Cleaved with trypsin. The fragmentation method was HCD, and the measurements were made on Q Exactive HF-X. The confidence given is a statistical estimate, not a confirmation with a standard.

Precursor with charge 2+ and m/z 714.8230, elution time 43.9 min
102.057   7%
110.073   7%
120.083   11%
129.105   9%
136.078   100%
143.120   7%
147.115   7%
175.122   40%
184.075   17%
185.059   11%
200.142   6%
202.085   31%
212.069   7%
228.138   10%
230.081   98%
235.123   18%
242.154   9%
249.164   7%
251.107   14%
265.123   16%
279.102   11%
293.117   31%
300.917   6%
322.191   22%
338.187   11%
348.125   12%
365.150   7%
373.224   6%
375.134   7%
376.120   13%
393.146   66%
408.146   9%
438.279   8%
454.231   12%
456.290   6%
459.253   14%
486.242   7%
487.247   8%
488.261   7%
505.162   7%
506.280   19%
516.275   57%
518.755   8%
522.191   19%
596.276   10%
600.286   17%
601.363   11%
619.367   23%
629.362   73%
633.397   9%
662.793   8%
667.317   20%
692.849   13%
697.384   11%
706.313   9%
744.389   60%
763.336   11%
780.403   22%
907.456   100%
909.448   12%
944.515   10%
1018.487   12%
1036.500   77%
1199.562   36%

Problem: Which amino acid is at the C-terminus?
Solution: Arginine, written R.

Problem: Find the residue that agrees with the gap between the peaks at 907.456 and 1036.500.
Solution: Spacing 129.044 -> glutamate (E), residue mass 129.043.

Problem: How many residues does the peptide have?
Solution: A total of 11 residues.

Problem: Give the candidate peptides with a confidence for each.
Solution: NDYEYDLGHFR [99%]

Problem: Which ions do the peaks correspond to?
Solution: imm Y = 136.078 | y7 = 907.456 | b2 = 230.081 | y8 = 1036.500 | y5 = 629.362 | b3 = 393.146 | y6 = 744.389 | y4 = 516.275 | y1 = 175.122 | y9 = 1199.562 | a2 = 202.085 | int YE = 293.117 | y2 = 322.191 | b4 = 522.191 | y9++ = 600.286 | int YE-CO = 265.123 | y3 = 459.253 | int DY-CO = 251.107 | b3-NH3 = 376.120 | y7++ = 454.231 | y8-H2O = 1018.487 | int DY = 279.102 | imm F = 120.083 | prec-NH3++ = 706.313 | int DYE = 408.146 | y8++ = 518.755 | b2-H2O = 212.069 | b4-NH3 = 505.162 | b3-H2O = 375.134 | imm H = 110.073 | a3 = 365.150 | imm E = 102.057

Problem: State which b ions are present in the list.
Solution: b2, b3 and b4.

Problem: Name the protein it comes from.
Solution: tRNA uridine(34) hydroxylase (trhO, A0A2R8A1M9, Carnobacterium divergens), residues 136 to 146; number of other genes with the same peptide: 2.